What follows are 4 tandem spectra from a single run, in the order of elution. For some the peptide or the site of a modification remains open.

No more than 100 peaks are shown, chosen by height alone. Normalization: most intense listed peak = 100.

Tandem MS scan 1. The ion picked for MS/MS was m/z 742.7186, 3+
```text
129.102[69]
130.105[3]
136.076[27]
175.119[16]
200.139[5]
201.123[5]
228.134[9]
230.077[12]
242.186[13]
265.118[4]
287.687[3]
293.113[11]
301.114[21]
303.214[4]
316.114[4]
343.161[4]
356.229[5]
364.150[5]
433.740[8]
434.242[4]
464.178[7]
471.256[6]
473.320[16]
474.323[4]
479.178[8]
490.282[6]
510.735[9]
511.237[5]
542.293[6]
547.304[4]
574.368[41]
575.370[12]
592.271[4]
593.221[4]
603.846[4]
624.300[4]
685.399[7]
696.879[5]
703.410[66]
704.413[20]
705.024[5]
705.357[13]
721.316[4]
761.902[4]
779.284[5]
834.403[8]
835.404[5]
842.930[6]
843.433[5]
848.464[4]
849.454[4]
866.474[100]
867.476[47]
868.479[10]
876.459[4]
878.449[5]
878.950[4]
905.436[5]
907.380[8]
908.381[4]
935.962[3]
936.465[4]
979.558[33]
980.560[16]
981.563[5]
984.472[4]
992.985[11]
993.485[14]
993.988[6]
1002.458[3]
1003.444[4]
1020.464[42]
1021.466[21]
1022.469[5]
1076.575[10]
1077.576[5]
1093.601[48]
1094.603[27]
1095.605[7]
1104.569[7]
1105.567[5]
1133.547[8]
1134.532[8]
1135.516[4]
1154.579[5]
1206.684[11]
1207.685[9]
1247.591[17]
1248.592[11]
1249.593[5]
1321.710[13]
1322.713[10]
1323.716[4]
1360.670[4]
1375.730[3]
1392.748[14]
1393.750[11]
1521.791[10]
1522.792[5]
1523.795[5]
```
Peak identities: y1 at 175.12, b3(2+) at 201.12, b7 at 834.40, b8 at 905.44, b9 at 1020.46, b9(2+) at 510.74, b11 at 1247.59, b11(2+) at 624.30, b9-H2O at 1002.46, b9-NH3 at 1003.44, b9(2+) isotope at 511.24, b7 isotope at 835.40, b9 isotope at 1021.47, b9 2nd isotope at 1022.47, b11 isotope at 1248.59, b11 2nd isotope at 1249.59
Interpretation: MRISMNTADVQSQVINFLR selected as M+3 (35%)
Precursor neutral mass: 2225.134 Da (M+3 peak)

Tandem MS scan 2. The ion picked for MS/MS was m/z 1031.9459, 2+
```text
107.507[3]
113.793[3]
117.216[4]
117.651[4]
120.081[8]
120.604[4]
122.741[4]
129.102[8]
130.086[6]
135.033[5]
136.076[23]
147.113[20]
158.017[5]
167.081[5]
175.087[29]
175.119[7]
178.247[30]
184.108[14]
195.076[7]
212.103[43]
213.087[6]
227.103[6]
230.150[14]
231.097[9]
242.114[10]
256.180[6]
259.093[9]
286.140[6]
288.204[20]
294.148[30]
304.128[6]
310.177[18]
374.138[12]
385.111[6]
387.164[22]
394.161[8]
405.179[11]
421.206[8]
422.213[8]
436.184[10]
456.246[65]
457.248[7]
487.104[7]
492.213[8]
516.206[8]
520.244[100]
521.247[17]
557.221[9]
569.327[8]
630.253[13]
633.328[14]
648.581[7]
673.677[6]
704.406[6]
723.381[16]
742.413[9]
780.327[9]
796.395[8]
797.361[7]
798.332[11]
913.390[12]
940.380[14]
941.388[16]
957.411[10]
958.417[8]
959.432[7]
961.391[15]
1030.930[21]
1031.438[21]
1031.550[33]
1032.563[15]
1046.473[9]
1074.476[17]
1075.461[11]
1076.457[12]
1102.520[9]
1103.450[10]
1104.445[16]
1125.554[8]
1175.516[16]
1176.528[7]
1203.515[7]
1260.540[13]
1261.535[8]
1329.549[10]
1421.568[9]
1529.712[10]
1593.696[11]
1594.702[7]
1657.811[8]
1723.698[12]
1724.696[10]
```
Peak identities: y1 at 147.11, y2 at 294.15, y4 at 520.24, y5 at 633.33, y6 at 796.40, y8 at 1102.52, y13(2+) at 797.36, b2 at 259.09, b9 at 961.39, b10 at 1104.45, y1-H2O at 129.10, y1-NH3 at 130.09, y2-CH4SO at 230.15, y3-H2O at 405.18, y4-CH4SO at 456.25, y5-CH4SO at 569.33, y9-CH4SO at 1125.55, y13-CH4SO at 1529.71, a2 at 231.10, a10 at 1076.46, internal-PGS at 242.11, internal-PEM[+15.9949] at 374.14, internal-YSE[+14.0157] at 394.16, internal-PGSYS at 492.21, internal-YSE[+14.0157]Y at 557.22, Y immonium at 136.08, y4-CH4SO isotope at 457.25, y4 isotope at 521.25
Interpretation: EEPNPGSYSE[+14.0157]YYIPEM[+15.9949]K (70%)
Precursor neutral mass: 2061.877 Da

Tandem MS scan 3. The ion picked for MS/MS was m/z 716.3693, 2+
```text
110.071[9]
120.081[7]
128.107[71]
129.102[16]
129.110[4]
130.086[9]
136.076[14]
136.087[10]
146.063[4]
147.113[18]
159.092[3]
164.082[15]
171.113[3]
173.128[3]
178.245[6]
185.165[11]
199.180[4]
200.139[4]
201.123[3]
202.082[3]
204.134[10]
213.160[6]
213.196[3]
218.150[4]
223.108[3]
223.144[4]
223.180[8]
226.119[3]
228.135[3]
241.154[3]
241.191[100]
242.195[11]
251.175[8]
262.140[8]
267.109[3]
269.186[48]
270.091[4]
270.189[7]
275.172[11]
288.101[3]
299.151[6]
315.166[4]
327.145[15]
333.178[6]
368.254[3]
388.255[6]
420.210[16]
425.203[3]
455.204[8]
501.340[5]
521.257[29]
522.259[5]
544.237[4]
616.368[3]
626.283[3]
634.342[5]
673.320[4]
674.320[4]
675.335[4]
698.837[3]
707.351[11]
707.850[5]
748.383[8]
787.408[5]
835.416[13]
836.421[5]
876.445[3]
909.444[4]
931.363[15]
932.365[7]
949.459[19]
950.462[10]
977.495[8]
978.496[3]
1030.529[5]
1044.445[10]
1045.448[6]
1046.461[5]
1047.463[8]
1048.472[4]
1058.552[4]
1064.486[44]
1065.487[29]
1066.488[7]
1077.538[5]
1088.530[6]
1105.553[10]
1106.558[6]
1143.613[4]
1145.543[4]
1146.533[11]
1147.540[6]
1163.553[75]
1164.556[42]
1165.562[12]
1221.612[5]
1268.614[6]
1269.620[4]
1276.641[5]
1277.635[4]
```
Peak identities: y1 at 147.11, y2 at 204.13, y3 at 333.18, y4 at 420.21, y5 at 521.26, y6 at 634.34, y7 at 748.38, y8 at 835.42, y9 at 949.46, y10 at 1064.49, y11 at 1163.55, y12 at 1276.64, b2 at 269.19, b3 at 368.25, y1-H2O at 129.10, y1-NH3 at 130.09, y3-H2O at 315.17, y10-NH3 at 1047.46, y11-H2O at 1145.54, y11-NH3 at 1146.53, b2-H2O at 251.18, a1 at 128.11, a2 at 241.19, internal-IV-CO at 185.17, internal-NI-CO at 200.14, internal-NS at 202.08, internal-IV at 213.16, internal-NI at 228.14, a1 isotope at 129.11, a2 isotope at 242.20, b2 isotope at 270.19, y5 isotope at 522.26, y8 isotope at 836.42, y9 isotope at 950.46, y10-NH3 isotope at 1048.47, y10 isotope at 1065.49, y10 2nd isotope at 1066.49, y11-NH3 isotope at 1147.54, y11 isotope at 1164.56, y11 2nd isotope at 1165.56, y12 isotope at 1277.64
Interpretation: [+42.0106]-LIVDNSNITSEGK (60%)
Precursor neutral mass: 1430.724 Da

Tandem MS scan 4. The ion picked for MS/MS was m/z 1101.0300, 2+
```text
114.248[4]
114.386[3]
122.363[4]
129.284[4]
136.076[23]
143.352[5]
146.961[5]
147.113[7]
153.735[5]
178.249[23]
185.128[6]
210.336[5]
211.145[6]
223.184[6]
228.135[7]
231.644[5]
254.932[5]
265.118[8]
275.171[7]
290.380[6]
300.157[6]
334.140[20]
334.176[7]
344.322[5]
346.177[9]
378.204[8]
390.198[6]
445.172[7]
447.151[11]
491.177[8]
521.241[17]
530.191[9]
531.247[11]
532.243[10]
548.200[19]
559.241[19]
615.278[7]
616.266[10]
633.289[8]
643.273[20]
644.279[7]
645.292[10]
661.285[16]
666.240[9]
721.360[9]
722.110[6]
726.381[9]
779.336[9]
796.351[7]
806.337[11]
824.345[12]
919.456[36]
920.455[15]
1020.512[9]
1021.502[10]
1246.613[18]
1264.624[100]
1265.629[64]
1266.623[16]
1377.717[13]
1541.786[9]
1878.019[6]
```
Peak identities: y1 at 147.11, y3 at 275.17, y4 at 390.20, y5 at 521.24, y7 at 721.36, y9 at 919.46, y10 at 1020.51, y12 at 1264.62, y13 at 1377.72, b4 at 491.18, b5 at 548.20, b6 at 661.29, b7 at 824.35, y12-H2O at 1246.61, b5-H2O at 530.19, b6-H2O at 643.27, b7-H2O at 806.34, a3 at 334.14, a6 at 633.29, a7 at 796.35, internal-IP at 211.15, internal-EGL at 300.16, internal-GLY at 334.18, internal-PFT at 346.18, internal-N[-17.0265]YEG at 447.15, internal-PTSIMD at 645.29, Y immonium at 136.08, b6-H2O isotope at 644.28, y9 isotope at 920.46, y12 isotope at 1265.63, y12 2nd isotope at 1266.62
Interpretation: TN[-17.0265]YEGLYIPFTPTSIMDGAK (70%)
Precursor neutral mass: 2200.045 Da

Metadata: The sample was sourced from Prevotella intermedia ATCC 25611 = DSM 20706. Sample conditions: strain: ATCC 25611. enzyme=trypsin. Instrument: Orbitrap Fusion Lumos.